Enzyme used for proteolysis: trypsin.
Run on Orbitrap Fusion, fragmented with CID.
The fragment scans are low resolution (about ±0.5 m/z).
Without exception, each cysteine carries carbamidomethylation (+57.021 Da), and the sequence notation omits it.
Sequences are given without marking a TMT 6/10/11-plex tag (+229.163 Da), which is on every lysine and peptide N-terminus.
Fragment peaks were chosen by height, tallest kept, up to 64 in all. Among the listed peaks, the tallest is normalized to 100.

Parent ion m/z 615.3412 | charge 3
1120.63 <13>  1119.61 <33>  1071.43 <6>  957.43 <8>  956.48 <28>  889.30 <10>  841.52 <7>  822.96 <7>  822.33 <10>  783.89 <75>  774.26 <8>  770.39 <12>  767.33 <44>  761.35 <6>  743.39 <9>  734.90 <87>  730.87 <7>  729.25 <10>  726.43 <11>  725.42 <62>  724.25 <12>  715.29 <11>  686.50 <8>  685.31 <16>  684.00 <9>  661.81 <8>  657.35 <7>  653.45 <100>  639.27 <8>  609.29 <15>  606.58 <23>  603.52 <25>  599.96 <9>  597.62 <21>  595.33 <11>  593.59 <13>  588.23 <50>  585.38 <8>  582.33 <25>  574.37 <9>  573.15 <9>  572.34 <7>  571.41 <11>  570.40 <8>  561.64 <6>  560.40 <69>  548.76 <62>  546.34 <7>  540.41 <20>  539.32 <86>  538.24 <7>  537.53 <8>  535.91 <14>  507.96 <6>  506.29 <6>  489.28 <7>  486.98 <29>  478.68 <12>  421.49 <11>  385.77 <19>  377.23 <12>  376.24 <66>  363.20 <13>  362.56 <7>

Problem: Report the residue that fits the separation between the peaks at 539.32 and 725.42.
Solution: Between the peaks lies a gap of 186.10, matching tryptophan (W), for which the residue mass is 186.08.

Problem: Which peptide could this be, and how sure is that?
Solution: AVEAGIADYWYK [99%]

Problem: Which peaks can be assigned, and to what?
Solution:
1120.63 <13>[b9 iso1]  1119.61 <33>[b9]  1071.43 <6>[none]  957.43 <8>[b8 iso1]  956.48 <28>[b8]  889.30 <10>[none]  841.52 <7>[b7]  822.96 <7>[none]  822.33 <10>[none]  783.89 <75>[none]  774.26 <8>[none]  770.39 <12>[b6]  767.33 <44>[none]  761.35 <6>[none]  743.39 <9>[none]  734.90 <87>[b11^2]  730.87 <7>[none]  729.25 <10>[none]  726.43 <11>[y3 iso1]  725.42 <62>[y3]  724.25 <12>[none]  715.29 <11>[none]  686.50 <8>[none]  685.31 <16>[none]  684.00 <9>[none]  661.81 <8>[none]  657.35 <7>[b5]  653.45 <100>[b10^2]  639.27 <8>[b5-18]  609.29 <15>[precursor-18^3]  606.58 <23>[none]  603.52 <25>[none]  599.96 <9>[none]  597.62 <21>[none]  595.33 <11>[none]  593.59 <13>[none]  588.23 <50>[none]  585.38 <8>[y7-18^2]  582.33 <25>[b4-18]  574.37 <9>[none]  573.15 <9>[none]  572.34 <7>[none]  571.41 <11>[none]  570.40 <8>[none]  561.64 <6>[none]  560.40 <69>[b9^2]  548.76 <62>[none]  546.34 <7>[none]  540.41 <20>[y2 iso1]  539.32 <86>[y2]  538.24 <7>[y6^2]  537.53 <8>[none]  535.91 <14>[none]  507.96 <6>[none]  506.29 <6>[none]  489.28 <7>[none]  486.98 <29>[none]  478.68 <12>[b8^2]  421.49 <11>[b7^2]  385.77 <19>[b6^2]  377.23 <12>[y1 iso1]  376.24 <66>[y1]  363.20 <13>[y3^2]  362.56 <7>[none]

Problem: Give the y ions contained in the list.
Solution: y1, y2, y3 and y6.

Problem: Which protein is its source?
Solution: Transketolase 1 (tktA, P27302), residues 610 to 621; number of other genes with the same peptide: 1.

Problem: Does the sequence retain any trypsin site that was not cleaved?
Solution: No, none.